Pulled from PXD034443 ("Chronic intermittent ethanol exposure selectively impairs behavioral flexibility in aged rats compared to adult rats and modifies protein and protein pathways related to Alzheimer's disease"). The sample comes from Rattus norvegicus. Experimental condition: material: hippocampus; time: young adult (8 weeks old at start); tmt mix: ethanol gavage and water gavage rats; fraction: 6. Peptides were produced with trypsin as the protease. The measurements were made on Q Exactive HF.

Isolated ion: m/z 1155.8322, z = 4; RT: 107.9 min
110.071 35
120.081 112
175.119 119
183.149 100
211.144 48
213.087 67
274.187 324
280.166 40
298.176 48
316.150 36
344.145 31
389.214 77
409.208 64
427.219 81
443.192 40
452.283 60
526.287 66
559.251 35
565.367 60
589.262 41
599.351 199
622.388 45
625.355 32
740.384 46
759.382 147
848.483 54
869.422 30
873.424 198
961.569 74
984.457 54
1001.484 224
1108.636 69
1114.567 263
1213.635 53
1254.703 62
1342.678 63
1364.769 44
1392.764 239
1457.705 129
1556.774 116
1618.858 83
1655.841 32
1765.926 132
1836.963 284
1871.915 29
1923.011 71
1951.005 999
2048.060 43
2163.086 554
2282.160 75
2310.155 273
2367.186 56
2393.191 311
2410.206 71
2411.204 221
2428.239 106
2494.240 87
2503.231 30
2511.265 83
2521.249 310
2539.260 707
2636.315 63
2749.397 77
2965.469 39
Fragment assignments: 175.119 is y1 +R | 274.187 is y2 +V | 389.214 is y3 +D | 599.351 is y5 +PI | 759.382 is y6 +C(cam) | 873.424 is y7 +N | 1001.484 is y8 +Q | 1114.567 is y9 +I | 1213.635 is y10 +V | 1342.678 is y11 +E | 1457.705 is y12 +D | 1556.774 is y13 +V | 1655.841 is y14 +V | 1871.915 is y16 +SE | 452.283 is b1 +(tmtpro)-F | 565.367 is b2 +L | 622.388 is b3 +G | 848.483 is b5 +PE | 961.569 is b6 +I | 1108.636 is b7 +F | 1392.764 is b9 +FH | 1618.858 is b11 +PE | 1765.926 is b12 +F | 1836.963 is b13 +A | 1951.005 is b14 +N | 2048.060 is b15 +P | 2163.086 is b16 +D | 2310.155 is b17 +F | 2411.204 is b18 +T | 2539.260 is b19 +Q | 2636.315 is b20 +P | 2749.397 is b21 +I | 2965.469 is b23 +SE | 984.457 is y8-NH3 | 2393.191 is b18-H2O | 2521.249 is b19-H2O | 1364.769 is a9 | 1923.011 is a14 | 2282.160 is a17 | 2511.265 is a19 | 183.149 is PI-CO internal | 211.144 is PI internal | 213.087 is PD internal | 280.166 is PIS-H2O internal | 298.176 is PIS internal | 316.150 is SEV internal | 344.145 is VDE internal | 427.219 is PISE internal | 526.287 is PISEV internal | 559.251 is PEFAN internal | 589.262 is PDFTQ internal | 625.355 is PISEVV internal | 110.071 is H immonium | 120.081 is F immonium
Interpretation: (tmtpro)-FLGPEIFFHPEFANPDFTQPISEVVDEVIQNC(cam)PIDVR
Probability correct: 99%
Modifications: a TMTpro tag on the N-terminus and carbamidomethylation on C32
Precursor error: -0.2 ppm
Explained intensity: 93%
Backbone bonds with an ion: 31 of 36
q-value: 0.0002
Source protein: Actin-related protein 3 (Actr3, Q4V7C7)
Species: Rattus norvegicus
Observed mass: 4619.300 Da